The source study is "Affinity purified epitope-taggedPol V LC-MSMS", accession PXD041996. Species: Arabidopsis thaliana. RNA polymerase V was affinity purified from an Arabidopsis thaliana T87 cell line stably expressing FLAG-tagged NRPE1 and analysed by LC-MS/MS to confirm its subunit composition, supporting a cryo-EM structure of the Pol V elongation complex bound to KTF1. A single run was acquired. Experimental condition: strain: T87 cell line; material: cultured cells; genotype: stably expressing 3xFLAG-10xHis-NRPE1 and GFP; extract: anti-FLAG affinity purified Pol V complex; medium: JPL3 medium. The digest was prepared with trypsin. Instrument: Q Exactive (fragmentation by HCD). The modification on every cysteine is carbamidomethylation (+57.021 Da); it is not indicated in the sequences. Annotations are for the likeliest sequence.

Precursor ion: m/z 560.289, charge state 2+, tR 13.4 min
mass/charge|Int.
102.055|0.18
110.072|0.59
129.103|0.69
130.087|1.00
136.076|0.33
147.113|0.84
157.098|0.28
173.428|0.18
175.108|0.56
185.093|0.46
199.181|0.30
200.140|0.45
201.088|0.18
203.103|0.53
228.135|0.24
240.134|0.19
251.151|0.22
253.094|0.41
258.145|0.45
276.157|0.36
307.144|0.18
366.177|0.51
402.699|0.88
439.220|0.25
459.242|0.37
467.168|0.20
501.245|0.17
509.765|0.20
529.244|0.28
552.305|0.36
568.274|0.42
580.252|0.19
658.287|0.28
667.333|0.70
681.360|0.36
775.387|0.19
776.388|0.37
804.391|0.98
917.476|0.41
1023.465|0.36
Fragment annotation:
- imm(E), 102.055
- imm(H), 110.072
- y1-18, 129.103
- y1-17, 130.087
- imm(Y), 136.076
- y1, 147.113
- a2, 175.108
- b2-18, 185.093
- b2, 203.103
- internal-LH, 251.151
- internal-HD, 253.094
- y2-18, 258.145
- y2, 276.157
- internal-LHD, 366.177
- y6^2, 402.699
- y3, 439.220
- y7^2, 459.242
- y8^2, 509.765
- internal-HDLY, 529.244
- y4, 552.305
- b5, 568.274
- y5, 667.333
- b6, 681.360
- y6, 804.391
- y7, 917.476
Possible peptides: {"TTLHDLYEK": "firm"}
Mods: none; Formula: C50H78N12O17; Monoisotopic mass: 1118.5608 Da; Bonds covered: 8 of 8; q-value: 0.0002; Neutral mass: 1118.563 Da